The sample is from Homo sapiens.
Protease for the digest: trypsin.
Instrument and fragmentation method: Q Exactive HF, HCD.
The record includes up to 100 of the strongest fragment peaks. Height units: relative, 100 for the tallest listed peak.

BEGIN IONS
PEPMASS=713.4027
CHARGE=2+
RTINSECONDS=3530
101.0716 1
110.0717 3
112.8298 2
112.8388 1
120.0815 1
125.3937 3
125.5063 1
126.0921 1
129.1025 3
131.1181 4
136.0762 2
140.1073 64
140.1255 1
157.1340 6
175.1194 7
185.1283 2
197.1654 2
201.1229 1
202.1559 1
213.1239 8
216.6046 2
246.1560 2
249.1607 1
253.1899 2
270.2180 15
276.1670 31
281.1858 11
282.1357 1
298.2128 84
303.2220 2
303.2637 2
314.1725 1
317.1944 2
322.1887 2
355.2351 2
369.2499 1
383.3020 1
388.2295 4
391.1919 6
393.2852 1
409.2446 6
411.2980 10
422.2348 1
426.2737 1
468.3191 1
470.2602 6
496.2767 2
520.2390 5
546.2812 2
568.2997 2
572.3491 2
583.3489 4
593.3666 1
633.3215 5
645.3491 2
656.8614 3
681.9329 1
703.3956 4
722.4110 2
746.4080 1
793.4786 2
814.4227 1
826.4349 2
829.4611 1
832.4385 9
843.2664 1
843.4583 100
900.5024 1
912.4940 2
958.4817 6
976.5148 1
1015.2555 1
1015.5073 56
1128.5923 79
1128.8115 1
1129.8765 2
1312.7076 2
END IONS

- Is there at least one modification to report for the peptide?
  Yes, the peptide bears propionylation on K2.

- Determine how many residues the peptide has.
  Residues: 12.

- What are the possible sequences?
  1. IK(+56.03)IGDPLLEDTR [high]

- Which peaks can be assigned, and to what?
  {"y1+": 175.1194, "a2+": 270.2180, "y2+": 276.1670, "b2-NH3+": 281.1858, "b2+": 298.2128, "K(+56.03)IG internal": 355.2351, "a3+": 383.3020, "y3+": 391.1919, "b3-H2O+": 393.2852, "b3+": 411.2980, "y7++": 422.2348, "b4+": 468.3191, "K(+56.03)IGD internal": 470.2602, "y4+": 520.2390, "PLLED internal": 568.2997, "b5+": 583.3489, "y5+": 633.3215, "y11++": 656.8614, "y6+": 746.4080, "b7+": 793.4786, "y7-NH3+": 826.4349, "y7+": 843.4583, "y8+": 958.4817, "y9+": 1015.5073, "y10+": 1128.5923, "y11+": 1312.7076}

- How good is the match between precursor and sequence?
  The theoretical m/z is 713.4010, which gives an error of +2.3 ppm.

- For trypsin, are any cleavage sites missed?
  No missed cleavages.